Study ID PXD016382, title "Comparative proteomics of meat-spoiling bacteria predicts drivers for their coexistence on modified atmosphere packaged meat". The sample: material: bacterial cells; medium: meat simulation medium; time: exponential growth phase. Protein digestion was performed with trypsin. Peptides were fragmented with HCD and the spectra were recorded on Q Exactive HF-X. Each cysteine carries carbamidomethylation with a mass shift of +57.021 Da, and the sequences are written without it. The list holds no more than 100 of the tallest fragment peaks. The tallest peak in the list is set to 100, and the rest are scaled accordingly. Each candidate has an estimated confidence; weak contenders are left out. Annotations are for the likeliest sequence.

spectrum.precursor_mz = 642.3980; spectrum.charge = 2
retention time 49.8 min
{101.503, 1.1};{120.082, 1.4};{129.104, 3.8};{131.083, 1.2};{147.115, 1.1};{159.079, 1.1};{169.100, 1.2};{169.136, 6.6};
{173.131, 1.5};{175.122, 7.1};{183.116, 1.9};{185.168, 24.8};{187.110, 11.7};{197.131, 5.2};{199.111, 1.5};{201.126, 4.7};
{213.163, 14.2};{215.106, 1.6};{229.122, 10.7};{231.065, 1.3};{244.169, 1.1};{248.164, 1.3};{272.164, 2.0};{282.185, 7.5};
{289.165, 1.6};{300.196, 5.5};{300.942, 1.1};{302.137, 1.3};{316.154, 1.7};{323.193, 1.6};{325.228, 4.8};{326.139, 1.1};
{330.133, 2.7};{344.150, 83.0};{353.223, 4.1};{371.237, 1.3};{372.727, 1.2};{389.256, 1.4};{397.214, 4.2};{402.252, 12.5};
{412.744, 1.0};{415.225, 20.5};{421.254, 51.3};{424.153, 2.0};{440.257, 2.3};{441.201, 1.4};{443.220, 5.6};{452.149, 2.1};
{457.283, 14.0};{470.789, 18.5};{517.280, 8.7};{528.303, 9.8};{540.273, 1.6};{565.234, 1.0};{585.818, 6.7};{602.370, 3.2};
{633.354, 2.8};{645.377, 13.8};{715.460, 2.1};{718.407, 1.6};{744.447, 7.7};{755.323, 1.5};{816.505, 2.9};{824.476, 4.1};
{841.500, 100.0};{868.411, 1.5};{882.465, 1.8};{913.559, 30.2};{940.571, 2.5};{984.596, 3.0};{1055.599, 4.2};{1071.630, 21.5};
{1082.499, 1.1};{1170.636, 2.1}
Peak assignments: 175.12 (y1), 185.17 (a2), 213.16 (b2), 282.19 (b3-H2O), 300.20 (b3), 353.22 (b4-H2O), 371.24 (b4), 389.26 (y3), 457.28 (y8^2), 602.37 (y5), 715.46 (y6), 816.51 (y7), 913.56 (y8), 984.60 (y9), 1071.63 (y10)
Matches:
#1 LVSAPTINVTIR, 0.99
Calculated mass: 1282.7609 Da
Matched intensity: 24%
Bond coverage: 8 of 11
Order taken from the database: L1-V2, N8-V9, T10-I11